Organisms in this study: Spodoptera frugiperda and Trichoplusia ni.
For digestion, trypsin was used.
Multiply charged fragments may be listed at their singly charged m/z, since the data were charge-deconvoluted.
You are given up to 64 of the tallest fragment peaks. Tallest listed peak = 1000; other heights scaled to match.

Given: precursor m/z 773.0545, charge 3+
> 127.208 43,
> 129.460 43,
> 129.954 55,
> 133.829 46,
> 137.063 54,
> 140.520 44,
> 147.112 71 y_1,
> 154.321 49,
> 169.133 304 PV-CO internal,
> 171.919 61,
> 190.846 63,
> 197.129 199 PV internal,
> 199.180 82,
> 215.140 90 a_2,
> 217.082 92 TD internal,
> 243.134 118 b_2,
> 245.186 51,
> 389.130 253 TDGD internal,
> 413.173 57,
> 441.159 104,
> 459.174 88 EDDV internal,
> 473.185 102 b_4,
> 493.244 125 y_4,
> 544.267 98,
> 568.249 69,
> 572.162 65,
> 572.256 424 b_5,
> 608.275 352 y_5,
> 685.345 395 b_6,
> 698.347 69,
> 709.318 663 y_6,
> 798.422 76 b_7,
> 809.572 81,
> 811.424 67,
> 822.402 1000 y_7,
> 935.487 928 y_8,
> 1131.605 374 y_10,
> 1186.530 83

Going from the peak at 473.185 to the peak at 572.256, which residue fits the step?
With a residue mass of 99.068, valine (V) matches the gap of 99.071.

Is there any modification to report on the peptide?
Yes. Modification(s): carbamidomethylation on C19.

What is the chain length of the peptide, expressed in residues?
Its length is 21 residues.

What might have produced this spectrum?
IEDDVLITDGDPVILTDSC[Carbamidomethyl]VK [confident, 99%]

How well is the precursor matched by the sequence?
Theoretical m/z 773.0542; mass error +0.4 ppm.

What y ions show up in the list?
y1, y4, y5, y6, y7, y8 and y10.

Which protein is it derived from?
Xaa-Pro aminopeptidase 3 (LOC113494580, A0A7E5VKQ5, Trichoplusia ni), residues 473 to 493.